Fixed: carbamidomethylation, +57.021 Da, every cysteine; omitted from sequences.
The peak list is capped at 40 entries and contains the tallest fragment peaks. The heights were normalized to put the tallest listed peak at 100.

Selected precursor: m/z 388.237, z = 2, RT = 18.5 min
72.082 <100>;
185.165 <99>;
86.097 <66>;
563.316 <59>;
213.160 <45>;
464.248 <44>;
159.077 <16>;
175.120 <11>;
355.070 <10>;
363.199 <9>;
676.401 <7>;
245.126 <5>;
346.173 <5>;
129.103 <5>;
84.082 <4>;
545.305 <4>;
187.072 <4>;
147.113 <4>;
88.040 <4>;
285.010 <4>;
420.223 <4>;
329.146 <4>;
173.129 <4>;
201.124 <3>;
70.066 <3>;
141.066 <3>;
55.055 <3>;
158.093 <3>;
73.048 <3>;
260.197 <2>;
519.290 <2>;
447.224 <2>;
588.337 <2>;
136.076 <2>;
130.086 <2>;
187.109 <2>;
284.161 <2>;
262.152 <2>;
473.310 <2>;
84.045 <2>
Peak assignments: 72.082 (immonium V), 185.165 (a2), 86.097 (immonium L/I), 563.316 (y5), 213.160 (b2), 464.248 (y4), 175.120 (y1), 363.199 (y3), 676.401 (y6), 245.126 (y2-NH3), 346.173 (y3-NH3), 545.305 (y5-H2O), 173.129 (internal-VT-CO), 201.124 (internal-VT), 158.093 (y1-NH3), 447.224 (y4-NH3), 262.152 (y2)
Proposed peptide: VIVTTSR - tentative, 50%; else VLVTTSR - tentative, 50%
Leucine and isoleucine cannot be told apart here.
Observed mass: 774.459 Da

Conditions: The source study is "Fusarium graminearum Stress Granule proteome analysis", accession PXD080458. This one is from Fusarium graminearum. Sample conditions: extract: stress granule-enriched fraction. Enzymatic digestion was performed using trypsin. Spectrometer: Q Exactive.